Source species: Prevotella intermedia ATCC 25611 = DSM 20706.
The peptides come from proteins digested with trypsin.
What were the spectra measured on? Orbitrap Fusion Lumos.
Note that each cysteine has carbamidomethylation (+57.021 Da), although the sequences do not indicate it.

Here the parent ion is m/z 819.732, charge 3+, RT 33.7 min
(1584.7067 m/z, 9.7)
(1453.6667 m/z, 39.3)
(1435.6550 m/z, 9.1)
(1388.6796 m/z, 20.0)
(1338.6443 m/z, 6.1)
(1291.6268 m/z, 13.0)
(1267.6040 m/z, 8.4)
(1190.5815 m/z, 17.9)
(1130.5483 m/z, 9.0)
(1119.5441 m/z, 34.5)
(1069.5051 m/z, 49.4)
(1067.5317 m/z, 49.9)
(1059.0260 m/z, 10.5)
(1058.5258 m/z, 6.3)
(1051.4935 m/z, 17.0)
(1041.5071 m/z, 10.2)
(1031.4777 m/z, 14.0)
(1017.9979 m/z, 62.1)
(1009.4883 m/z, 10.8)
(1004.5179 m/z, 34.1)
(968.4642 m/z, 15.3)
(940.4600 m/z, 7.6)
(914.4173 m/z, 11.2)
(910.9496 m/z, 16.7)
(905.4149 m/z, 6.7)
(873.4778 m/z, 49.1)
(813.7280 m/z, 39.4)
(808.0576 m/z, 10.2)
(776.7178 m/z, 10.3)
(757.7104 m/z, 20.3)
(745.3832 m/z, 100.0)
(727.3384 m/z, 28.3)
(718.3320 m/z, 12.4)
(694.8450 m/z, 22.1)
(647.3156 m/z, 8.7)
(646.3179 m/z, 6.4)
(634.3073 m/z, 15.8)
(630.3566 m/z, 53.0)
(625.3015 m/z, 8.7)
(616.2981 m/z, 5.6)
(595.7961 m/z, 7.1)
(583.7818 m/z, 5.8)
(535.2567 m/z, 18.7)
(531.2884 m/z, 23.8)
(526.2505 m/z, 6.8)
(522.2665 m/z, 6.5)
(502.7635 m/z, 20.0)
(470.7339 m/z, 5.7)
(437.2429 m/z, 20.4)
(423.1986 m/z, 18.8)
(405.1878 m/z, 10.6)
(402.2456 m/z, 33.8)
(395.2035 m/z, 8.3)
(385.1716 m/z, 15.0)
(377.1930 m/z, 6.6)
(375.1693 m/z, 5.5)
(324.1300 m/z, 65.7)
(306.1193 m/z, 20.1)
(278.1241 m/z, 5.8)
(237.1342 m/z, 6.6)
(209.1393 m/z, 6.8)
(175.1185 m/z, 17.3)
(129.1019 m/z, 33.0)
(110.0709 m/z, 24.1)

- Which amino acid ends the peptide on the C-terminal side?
  Arginine (R)

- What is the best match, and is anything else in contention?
  EGHVVDRFEPTADMKDVEAGVR - firm

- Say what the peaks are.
  110.0709 (Imm-H), 175.1185 (y1), 209.1393 (int HV-CO), 237.1342 (int HV), 306.1193 (b3-H2O), 324.1300 (b3), 375.1693 (int DMK), 385.1716 (int PTAD), 395.2035 (a4), 402.2456 (y4), 405.1878 (b4-H2O), 423.1986 (b4), 437.2429 (y8++), 470.7339 (b8++), 502.7635 (y9++), 522.2665 (b5), 526.2505 (b9-H2O++), 531.2884 (y5), 535.2567 (b9++), 583.7818 (b10++), 595.7961 (y11++), 625.3015 (b11-H2O++), 630.3566 (y6), 634.3073 (b11++), 646.3179 (y12++), 694.8450 (y13++), 718.3320 (b13-H2O++), 727.3384 (b13++), 745.3832 (y7), 757.7104 (y20+++), 776.7178 (y21+++), 813.7280 (prec-H2O+++), 873.4778 (y8), 905.4149 (b16-H2O++), 910.9496 (y16++), 914.4173 (b16++), 940.4600 (b8), 968.4642 (y17++), 1004.5179 (y9), 1009.4883 (y18-NH3++), 1017.9979 (y18++), 1041.5071 (a9), 1051.4935 (b9-H2O), 1058.5258 (y19-H2O++), 1059.0260 (y19-NH3++), 1067.5317 (y19++), 1069.5051 (b9), 1119.5441 (y10), 1190.5815 (y11), 1267.6040 (b11), 1291.6268 (y12), 1338.6443 (b12), 1388.6796 (y13), 1435.6550 (b13-H2O), 1453.6667 (b13), 1584.7067 (b14)